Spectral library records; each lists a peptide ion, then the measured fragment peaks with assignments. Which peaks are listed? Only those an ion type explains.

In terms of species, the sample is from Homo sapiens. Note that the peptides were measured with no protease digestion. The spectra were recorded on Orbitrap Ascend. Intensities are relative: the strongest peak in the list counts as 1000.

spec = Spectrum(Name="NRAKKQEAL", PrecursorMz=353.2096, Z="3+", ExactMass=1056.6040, peaks=[(132.1020, 923, "y1"), (203.1399, 180, "y2"), (254.1255, 505, "b2-NH3"), (271.1519, 359, "b2"), (325.1621, 210, "b3-NH3"), (342.1885, 244, "b3"), (363.7231, 550, "b6^2"), (428.2452, 393, "b7^2"), (463.7634, 1000, "b8^2"), (470.2840, 522, "b4"), (909.4956, 795, "b8-NH3")])
Conf.: 0.99

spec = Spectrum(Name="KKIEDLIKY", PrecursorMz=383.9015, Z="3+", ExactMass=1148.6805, peaks=[(129.1024, 1000, "b2^2"), (136.0759, 614, "Y immonium"), (182.0814, 183, "y1"), (240.1712, 69, "b2-NH3"), (293.1498, 56, "y2-NH3"), (299.1658, 82, "b5-NH3^2"), (310.1767, 321, "y2"), (353.2554, 56, "b3-NH3"), (358.1628, 58, "int(IED)"), (423.2599, 146, "y3"), (486.2562, 41, "int(KIED)"), (597.3260, 164, "b5-NH3"), (614.3540, 37, "b5"), (651.3719, 42, "y5"), (710.4077, 175, "b6-NH3"), (727.4374, 82, "b6"), (823.4994, 63, "b7-NH3")])
Conf.: 0.99

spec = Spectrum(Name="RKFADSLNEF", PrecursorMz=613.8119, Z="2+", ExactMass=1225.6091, peaks=[(120.0809, 578, "F immonium"), (166.0866, 178, "y1"), (216.0983, 121, "int(NE-CO)"), (226.0832, 105, "int(NE-H2O)"), (244.0930, 220, "int(NE)"), (277.1185, 493, "y2-H2O"), (432.2732, 57, "b3"), (458.2394, 102, "b8-NH3^2"), (503.3083, 100, "b4"), (522.2710, 82, "b9-H2O^2"), (522.7617, 71, "b9-NH3^2"), (605.3042, 317, "prec-NH3^2"), (618.3370, 470, "b5"), (687.3580, 104, "b6-H2O"), (705.3693, 104, "b6"), (790.4583, 488, "a7"), (818.4529, 574, "b7"), (915.4727, 149, "b8-NH3"), (932.5033, 904, "b8"), (1044.5189, 84, "b9-NH3"), (1061.5396, 1000, "b9")])
Conf.: 0.99